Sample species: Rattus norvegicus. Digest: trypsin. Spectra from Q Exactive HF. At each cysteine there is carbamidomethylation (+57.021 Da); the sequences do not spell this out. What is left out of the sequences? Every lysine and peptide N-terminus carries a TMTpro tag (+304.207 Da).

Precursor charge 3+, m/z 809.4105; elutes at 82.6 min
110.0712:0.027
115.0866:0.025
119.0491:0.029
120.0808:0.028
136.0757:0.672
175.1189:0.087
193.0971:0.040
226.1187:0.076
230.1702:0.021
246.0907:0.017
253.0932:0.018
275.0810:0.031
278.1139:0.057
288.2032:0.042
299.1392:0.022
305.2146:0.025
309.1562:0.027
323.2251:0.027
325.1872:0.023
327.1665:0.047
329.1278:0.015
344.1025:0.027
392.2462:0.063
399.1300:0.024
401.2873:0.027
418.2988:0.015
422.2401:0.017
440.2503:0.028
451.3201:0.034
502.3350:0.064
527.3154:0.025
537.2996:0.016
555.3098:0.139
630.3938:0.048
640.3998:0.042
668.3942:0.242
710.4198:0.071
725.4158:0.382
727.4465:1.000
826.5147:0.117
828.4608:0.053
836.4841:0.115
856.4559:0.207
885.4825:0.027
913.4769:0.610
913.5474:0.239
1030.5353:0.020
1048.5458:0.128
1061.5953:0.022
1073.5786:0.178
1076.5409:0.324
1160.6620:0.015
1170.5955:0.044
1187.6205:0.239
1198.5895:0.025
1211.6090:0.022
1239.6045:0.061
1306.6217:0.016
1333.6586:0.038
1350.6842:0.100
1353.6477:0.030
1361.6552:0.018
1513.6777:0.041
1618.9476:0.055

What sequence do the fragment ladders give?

The uncharged mass of the precursor at m/z 809.4105 (3+) is 2425.210 Da.

y ions in order from the C-terminus, measured from water plus a proton (19.018):
y1 175.1189: +156.1011 = R
y2 288.2032: +113.0843 = L/I
y3 401.2873: +113.0841 = L/I
y4 502.3350: +101.0477 = T
y5 630.3938: +128.0588 = Q
y6 727.4465: +97.0527 = P
y7 826.5147: +99.0682 = V
y8 913.5474: +87.0327 = S
y9 1073.5786: +160.0312 = C(+57.02)
y10 1187.6205: +114.0419 = N
y11 1350.6842: +163.0637 = Y
The last y ion falls 1075.53 short of MH+, which corresponds to a stretch that the mass alone does not identify

The b series goes from the N-terminus, and its starting value is a proton (1.007):
b1 392.2462: +391.2389 = S with the terminal +304.21
b2 555.3098: +163.0636 = Y
b3 668.3942: +113.0844 = L/I
b4 725.4158: +57.0216 = G
b5 856.4559: +131.0401 = M
b6 913.4769: +57.0210 = G
b7 1076.5409: +163.0640 = Y
b8 1239.6045: +163.0636 = Y
b9 1353.6477: +114.0432 = N
b10 1513.6777: +160.0300 = C(+57.02)

Matched to SYIGMGYYNCSVPQTILR, 2425.209 Da calc. These steps cannot tell L from I.

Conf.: near certain, 99%
Annotated peaks:
136.0757: imm. Y
175.1189: y1
226.1187: int. PQ
246.0907: int. GMG
275.0810: int. NC
278.1139: int. YN
288.2032: y2
305.2146: intact tag
309.1562: int. PQT-H2O
325.1872: int. VPQ
327.1665: int. PQT
392.2462: b1
401.2873: y3
440.2503: int. PQTI
502.3350: y4
527.3154: a2
555.3098: b2
630.3938: y5
640.3998: a3
668.3942: b3
710.4198: y6-NH3
725.4158: b4
727.4465: y6
826.5147: y7
828.4608: a5
856.4559: b5
885.4825: a6
913.4769: b6
913.5474: y8
1048.5458: a7
1073.5786: y9
1076.5409: b7
1170.5955: y10-NH3
1187.6205: y10
1211.6090: a8
1239.6045: b8
1333.6586: y11-NH3
1350.6842: y11
1353.6477: b9
1513.6777: b10